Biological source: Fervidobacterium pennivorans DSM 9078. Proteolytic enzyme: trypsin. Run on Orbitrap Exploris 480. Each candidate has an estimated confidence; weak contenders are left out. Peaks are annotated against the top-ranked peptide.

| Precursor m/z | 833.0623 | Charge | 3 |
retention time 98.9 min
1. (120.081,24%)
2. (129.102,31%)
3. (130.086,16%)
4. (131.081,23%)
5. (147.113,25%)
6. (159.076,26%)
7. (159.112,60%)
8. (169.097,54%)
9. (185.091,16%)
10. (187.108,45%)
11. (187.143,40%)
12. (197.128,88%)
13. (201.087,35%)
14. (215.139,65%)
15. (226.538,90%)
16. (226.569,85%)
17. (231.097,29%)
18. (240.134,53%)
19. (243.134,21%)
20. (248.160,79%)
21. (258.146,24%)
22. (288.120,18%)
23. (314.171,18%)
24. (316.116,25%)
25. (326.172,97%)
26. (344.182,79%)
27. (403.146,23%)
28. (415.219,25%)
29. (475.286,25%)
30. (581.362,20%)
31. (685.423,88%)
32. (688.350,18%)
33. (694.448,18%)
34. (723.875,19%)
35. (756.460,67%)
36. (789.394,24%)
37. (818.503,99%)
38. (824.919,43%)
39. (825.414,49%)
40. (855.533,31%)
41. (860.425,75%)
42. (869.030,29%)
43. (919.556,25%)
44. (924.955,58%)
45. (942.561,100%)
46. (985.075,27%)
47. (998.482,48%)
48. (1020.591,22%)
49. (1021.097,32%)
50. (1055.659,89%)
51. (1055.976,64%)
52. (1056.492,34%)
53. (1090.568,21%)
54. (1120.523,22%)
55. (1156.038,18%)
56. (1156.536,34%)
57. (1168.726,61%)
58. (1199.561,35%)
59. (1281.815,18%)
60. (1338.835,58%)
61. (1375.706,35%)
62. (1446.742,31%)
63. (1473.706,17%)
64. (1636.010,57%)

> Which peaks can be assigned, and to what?
147.11 y1, 248.16 y2, 1090.57 y9, 1375.71 y12, 688.35 y12^2, 1446.74 y13, 723.88 y13^2, 789.39 y14^2, 824.92 y15^2, 860.43 y16^2, 924.96 y17^2, 998.48 y18^2, 1120.52 y20^2, 1156.04 y21^2, 1199.56 y22^2, 187.11 b2, 258.15 b3, 129.10 y1-18, 130.09 y1-17, 169.10 b2-18, 240.13 b3-18, 159.11 a2, 288.12 int SAE, 316.12 int AED, 326.17 int LET-18, 344.18 int LET, 403.15 int SAED, 120.08 imm F, 825.41 y15^2 M+1, 1156.54 y21^2 M+1

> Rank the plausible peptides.
#1 VSAEDFEAAMAGLDDRLSELETK: 99%

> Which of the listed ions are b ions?
b2 and b3.

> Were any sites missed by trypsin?
1, C-terminal to R16.

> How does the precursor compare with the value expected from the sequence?
Computed m/z 833.0636, giving -1.6 ppm error.

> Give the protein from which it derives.
S-layer protein (Ferpe_1923, H9UEM9), residues 282 to 304.